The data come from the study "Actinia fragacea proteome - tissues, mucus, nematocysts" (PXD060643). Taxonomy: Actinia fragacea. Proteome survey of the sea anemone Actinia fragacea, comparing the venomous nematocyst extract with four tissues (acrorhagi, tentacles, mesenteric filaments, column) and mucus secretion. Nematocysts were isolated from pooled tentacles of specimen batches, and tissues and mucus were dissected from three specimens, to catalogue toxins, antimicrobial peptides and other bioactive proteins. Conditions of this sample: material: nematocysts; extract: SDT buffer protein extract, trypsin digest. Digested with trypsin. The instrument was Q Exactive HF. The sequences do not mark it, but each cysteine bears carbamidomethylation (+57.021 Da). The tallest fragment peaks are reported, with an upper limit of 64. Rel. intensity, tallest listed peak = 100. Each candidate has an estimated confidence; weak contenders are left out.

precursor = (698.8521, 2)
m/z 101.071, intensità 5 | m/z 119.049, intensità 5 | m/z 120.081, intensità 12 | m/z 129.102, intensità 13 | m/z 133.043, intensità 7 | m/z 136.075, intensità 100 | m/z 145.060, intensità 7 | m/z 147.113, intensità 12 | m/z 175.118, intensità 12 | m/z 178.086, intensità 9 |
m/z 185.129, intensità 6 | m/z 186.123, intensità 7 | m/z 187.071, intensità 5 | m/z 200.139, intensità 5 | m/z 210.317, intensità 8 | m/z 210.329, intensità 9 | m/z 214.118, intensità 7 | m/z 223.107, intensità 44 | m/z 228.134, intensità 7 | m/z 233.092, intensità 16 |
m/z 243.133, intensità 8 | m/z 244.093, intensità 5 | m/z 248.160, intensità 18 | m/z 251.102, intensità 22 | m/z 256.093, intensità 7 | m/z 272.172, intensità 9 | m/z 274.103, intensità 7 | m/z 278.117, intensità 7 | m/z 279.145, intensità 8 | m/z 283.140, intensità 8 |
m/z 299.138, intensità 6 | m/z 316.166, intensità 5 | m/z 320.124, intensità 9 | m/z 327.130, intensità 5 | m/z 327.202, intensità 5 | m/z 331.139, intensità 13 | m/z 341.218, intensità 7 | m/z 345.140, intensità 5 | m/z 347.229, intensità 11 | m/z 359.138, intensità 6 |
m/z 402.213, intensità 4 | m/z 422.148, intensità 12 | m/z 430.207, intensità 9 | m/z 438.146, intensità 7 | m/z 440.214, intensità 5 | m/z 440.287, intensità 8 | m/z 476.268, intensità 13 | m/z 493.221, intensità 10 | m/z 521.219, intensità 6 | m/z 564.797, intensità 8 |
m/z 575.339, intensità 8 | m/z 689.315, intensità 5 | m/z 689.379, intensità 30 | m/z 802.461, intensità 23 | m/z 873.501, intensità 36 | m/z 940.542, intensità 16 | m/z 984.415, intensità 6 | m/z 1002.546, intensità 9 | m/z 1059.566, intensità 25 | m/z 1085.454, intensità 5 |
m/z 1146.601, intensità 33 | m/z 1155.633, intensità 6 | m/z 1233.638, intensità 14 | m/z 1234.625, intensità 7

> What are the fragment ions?
147.113: y1 +K | 248.160: y2 +T | 347.229: y3 +V | 476.268: y4 +E | 575.339: y5 +V | 689.379: y6 +N | 802.461: y7 +L | 873.501: y8 +A | 1002.546: y9 +E | 1059.566: y10 +G | 1146.601: y11 +S | 1233.638: y12 +S | 251.102: b2 +YS | 129.102: y1-18 | 564.797: y11-18(2+) | 233.092: b2-18 | 320.124: b3-18 | 223.107: a2 | 145.060: internal-SG | 185.129: internal-AL | 186.123: internal-NV-28 | 187.071: internal-GE | 200.139: internal-LN-28 | 214.118: internal-NV | 228.134: internal-LN | 256.093: internal-SGE-18 | 274.103: internal-SGE | 327.202: internal-LNV | 345.140: internal-SGEA | 136.075: Y immonium

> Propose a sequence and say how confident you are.
YSSGEALNVEVTK (confident)

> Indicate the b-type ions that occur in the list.
b2.

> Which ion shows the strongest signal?
The identity of the m/z 136.075 peak is Y immonium: the immonium ion of tyrosine.